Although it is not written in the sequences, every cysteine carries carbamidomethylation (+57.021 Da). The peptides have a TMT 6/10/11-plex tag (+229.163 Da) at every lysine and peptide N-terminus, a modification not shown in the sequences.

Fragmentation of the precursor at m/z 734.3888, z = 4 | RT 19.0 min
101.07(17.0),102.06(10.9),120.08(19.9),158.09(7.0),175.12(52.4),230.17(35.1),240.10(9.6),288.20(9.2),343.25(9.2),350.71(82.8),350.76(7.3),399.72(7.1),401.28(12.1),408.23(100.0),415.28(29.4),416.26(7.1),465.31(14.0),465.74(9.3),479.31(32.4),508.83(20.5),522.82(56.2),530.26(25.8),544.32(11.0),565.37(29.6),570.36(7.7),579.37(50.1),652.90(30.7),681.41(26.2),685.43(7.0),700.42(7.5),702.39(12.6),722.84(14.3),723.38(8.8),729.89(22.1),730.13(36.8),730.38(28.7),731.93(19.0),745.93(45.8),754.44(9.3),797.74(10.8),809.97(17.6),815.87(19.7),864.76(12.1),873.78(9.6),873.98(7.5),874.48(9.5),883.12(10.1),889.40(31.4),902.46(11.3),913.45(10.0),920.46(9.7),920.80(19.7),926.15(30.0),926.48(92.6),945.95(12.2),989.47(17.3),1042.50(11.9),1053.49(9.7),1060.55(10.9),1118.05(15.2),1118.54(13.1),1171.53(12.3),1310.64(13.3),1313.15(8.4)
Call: LKEQSIFGEQQEEDDRQQLR (near certain, 99%)
Mods: only the fixed ones
Calculated mass: 2933.5249 Da
Precursor mass error: +0.4 ppm
Cleavages seen: 19 of 19
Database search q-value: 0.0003
Neutral mass: 2933.526 Da
Order not shown by the fragments: none
Fragment assignments:
| m/z | ion |
|---|---|
| 101.07 | imm Q |
| 102.06 | imm E |
| 120.08 | imm F |
| 158.09 | y1-NH3 |
| 175.12 | y1 |
| 230.17 | intact tag |
| 288.20 | y2 |
| 343.25 | b1 |
| 350.71 | y5 2+ |
| 350.76 | b2 2+ |
| 399.72 | y6-NH3 2+ |
| 408.23 | y6 2+ |
| 415.28 | b3 2+ |
| 416.26 | y3 |
| 465.74 | y7 2+ |
| 479.31 | b4 2+ |
| 522.82 | b5 2+ |
| 530.26 | y8 2+ |
| 544.32 | y4 |
| 570.36 | b6-H2O 2+ |
| 579.37 | b6 2+ |
| 652.90 | b7 2+ |
| 681.41 | b8 2+ |
| 700.42 | y5 |
| 702.39 | int. KEQS |
| 722.84 | y11 2+ |
| 729.89 | p-H2O 4+ |
| 730.13 | p-NH3 4+ |
| 730.38 | p-NH3 4+ M+1 |
| 745.93 | b9 2+ |
| 797.74 | b16 3+ |
| 809.97 | b10 2+ |
| 815.87 | y13 2+ |
| 864.76 | y19 3+ |
| 873.98 | b11 2+ |
| 874.48 | b11 2+ M+1 |
| 883.12 | b18 3+ |
| 889.40 | y14 2+ |
| 913.45 | y7-NH3 |
| 920.80 | b19 3+ |
| 945.95 | y15 2+ |
| 989.47 | y16 2+ |
| 1042.50 | y8-NH3 |
| 1053.49 | y17 2+ |
| 1060.55 | b14 2+ |
| 1118.05 | b15 2+ |
| 1171.53 | y9-NH3 |

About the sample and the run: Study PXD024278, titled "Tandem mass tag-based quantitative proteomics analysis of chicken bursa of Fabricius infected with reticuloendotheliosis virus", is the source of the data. The sample under study is from Gallus gallus. Proteolysis was carried out with trypsin. The fragmentation method was HCD, and the measurements were made on Q Exactive Plus.